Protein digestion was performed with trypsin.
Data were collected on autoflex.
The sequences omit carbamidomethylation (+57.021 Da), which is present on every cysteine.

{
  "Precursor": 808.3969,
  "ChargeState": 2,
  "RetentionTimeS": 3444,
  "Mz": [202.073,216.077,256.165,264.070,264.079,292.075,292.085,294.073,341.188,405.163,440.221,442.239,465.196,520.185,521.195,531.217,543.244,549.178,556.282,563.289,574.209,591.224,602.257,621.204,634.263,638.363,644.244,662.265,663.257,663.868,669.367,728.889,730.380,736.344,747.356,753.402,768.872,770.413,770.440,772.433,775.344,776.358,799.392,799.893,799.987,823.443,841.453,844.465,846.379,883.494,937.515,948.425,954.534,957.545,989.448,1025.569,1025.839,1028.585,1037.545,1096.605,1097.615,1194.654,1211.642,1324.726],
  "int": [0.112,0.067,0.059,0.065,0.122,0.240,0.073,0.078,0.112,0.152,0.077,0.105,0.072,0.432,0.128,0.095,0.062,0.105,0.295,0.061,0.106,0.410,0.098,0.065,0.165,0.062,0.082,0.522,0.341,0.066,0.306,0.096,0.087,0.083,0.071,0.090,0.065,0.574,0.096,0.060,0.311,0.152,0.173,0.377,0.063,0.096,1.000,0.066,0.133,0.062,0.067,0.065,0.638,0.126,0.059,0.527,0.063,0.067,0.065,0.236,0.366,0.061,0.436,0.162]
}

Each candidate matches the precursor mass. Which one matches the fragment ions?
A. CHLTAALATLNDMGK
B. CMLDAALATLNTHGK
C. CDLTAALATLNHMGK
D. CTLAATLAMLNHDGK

Candidate B.

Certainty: 99%
Fragment assignments: 341.188 (y3+); 442.239 (y4+); 556.282 (y5+); 669.367 (y6+); 770.413 (y7+); 841.453 (y8+); 954.534 (y9+); 1025.569 (y10+); 1096.605 (y11+); 1211.642 (y12+); 1324.726 (y13+); 292.075 (b2+); 405.163 (b3+); 520.185 (b4+); 591.224 (b5+); 662.265 (b6+); 775.344 (b7+); 846.379 (b8+); 823.443 (y8-H2O+); 937.515 (y9-NH3+); 644.244 (b6-H2O+); 264.079 (a2+); 634.263 (a6+); 799.392 (p-H2O++); 799.893 (p-NH3++); 256.165 (AAL internal)